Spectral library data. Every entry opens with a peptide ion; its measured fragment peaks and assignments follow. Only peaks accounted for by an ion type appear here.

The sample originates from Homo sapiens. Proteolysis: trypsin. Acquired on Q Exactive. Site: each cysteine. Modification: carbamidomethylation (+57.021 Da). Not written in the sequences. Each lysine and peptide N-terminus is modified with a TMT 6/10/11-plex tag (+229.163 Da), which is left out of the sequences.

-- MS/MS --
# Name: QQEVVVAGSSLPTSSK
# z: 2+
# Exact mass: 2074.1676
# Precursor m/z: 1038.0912
	230.170: 74 (tag ion)
	258.108: 2 (int(QE))
	330.234: 17 (a_1)
	357.178: 4 (int(QEV))
	358.228: 42 (b_1)
	376.276: 27 (y_1)
	458.292: 5 (a_2)
	463.308: 20 (y_2)
	486.287: 23 (b_2)
	550.340: 22 (y_3)
	587.336: 21 (a_3)
	615.330: 87 (b_3)
	651.391: 3 (y_4)
	686.404: 16 (a_4)
	697.372: 2 (b_4-NH3)
	714.399: 75 (b_4)
	730.431: 5 (y_5-H2O)
	748.441: 100 (y_5)
	785.471: 8 (a_5)
	796.443: 4 (b_5-NH3)
	813.467: 72 (b_5)
	861.528: 11 (y_6)
	884.545: 4 (a_6)
	895.516: 3 (b_6-NH3)
	912.534: 40 (b_6)
	948.557: 9 (y_7)
	983.571: 20 (b_7)
	1035.596: 7 (y_8)
	1040.594: 6 (b_8)
	1092.609: 22 (y_9)
	1127.632: 6 (b_9)
	1145.643: 3 (y_10-H2O)
	1163.646: 28 (y_10)
	1196.648: 8 (b_10-H2O)
	1244.707: 1 (y_11-H2O)
	1262.719: 17 (y_11)
	1327.749: 4 (b_11)
	1361.784: 10 (y_12)
	1460.850: 7 (y_13)
	1717.953: 4 (y_15)
Estimated probability: 99%

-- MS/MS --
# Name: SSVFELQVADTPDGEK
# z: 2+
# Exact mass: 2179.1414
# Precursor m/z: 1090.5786
	230.170: 93 (tag ion)
	277.120: 6 (int(FE))
	317.201: 23 (b_1)
	376.239: 10 (a_2)
	376.277: 56 (y_1)
	386.223: 6 (b_2-H2O)
	404.235: 47 (b_2)
	475.308: 28 (a_3)
	485.289: 4 (b_3-H2O)
	503.303: 45 (b_3)
	562.339: 100 (y_3)
	622.378: 7 (a_4)
	650.366: 35 (b_4)
	677.360: 6 (y_4)
	774.422: 45 (y_5)
	779.413: 72 (b_5)
	875.467: 45 (y_6)
	892.496: 38 (b_6)
	990.493: 13 (y_7)
	992.564: 7 (a_7)
	1002.531: 5 (b_7-H2O)
	1020.558: 39 (b_7)
	1061.528: 21 (y_8)
	1119.618: 16 (b_8)
	1160.609: 6 (y_9)
	1190.649: 5 (b_9)
	1288.652: 6 (y_10)
	1305.685: 16 (b_10)
Estimated probability: 99%

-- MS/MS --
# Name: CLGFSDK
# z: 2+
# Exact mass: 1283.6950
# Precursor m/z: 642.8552
	230.170: 100 (tag ion)
	362.206: 21 (a_1)
	376.276: 39 (y_1)
	390.201: 33 (b_1)
	475.290: 5 (a_2)
	491.301: 4 (y_2)
	503.285: 10 (b_2)
	560.306: 12 (b_3)
	578.334: 8 (y_3)
	679.379: 7 (a_4)
	707.375: 7 (b_4)
	725.400: 4 (y_4)
	766.409: 3 (a_5)
	782.422: 10 (y_5)
	794.403: 2 (b_5)
	895.508: 8 (y_6)
	909.433: 11 (b_6)
Estimated probability: 99%

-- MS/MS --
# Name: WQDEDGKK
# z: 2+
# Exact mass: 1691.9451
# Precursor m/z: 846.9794
	230.170: 100 (tag ion)
	376.275: 18 (y_1)
	388.255: 12 (a_1)
	415.287: 2 (int(GK))
	416.248: 20 (b_1)
	508.815: 2 (y_5-H2O²⁺)
	517.814: 9 (y_5²⁺)
	544.306: 9 (b_2)
	639.359: 2 (y_7²⁺)
	659.336: 32 (b_3)
	788.375: 3 (b_4)
	790.555: 73 (y_3)
	903.408: 33 (b_5)
	905.585: 7 (y_4)
	1016.626: 2 (y_5-H2O)
	1034.624: 13 (y_5)
	1149.659: 5 (y_6)
	1259.689: 2 (y_7-H2O)
	1260.680: 6 (y_7-NH3)
	1277.711: 6 (y_7)
	1317.699: 2 (b_7)
Estimated probability: 99%

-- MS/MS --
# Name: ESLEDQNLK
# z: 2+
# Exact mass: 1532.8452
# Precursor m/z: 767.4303
	230.170: 100 (tag ion)
	331.218: 17 (a_1)
	359.214: 29 (b_1)
	376.277: 41 (y_1)
	446.246: 21 (b_2)
	489.360: 18 (y_2)
	531.335: 8 (a_3)
	559.326: 15 (b_3)
	603.404: 10 (y_3)
	688.372: 17 (b_4)
	731.461: 28 (y_4)
	803.398: 47 (b_5)
	846.487: 10 (y_5)
	931.458: 13 (b_6)
	1017.501: 8 (a_7)
	1045.501: 26 (b_7)
	1158.583: 9 (b_8)
	1175.641: 12 (y_8)
Estimated probability: 99%

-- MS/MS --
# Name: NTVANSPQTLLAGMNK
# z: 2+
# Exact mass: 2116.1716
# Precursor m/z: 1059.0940
	230.170: 100 (tag ion)
	316.217: 4 (a_1)
	344.213: 16 (b_1)
	376.276: 19 (y_1)
	417.266: 13 (a_2)
	445.261: 25 (b_2)
	472.305: 5 (y_2-H2O)
	490.319: 4 (y_2)
	544.331: 12 (b_3)
	615.367: 13 (b_4)
	678.382: 8 (y_4)
	701.411: 5 (a_5)
	729.407: 9 (b_5)
	749.416: 7 (y_5)
	816.449: 4 (b_6)
	862.505: 5 (y_6)
Estimated probability: 99%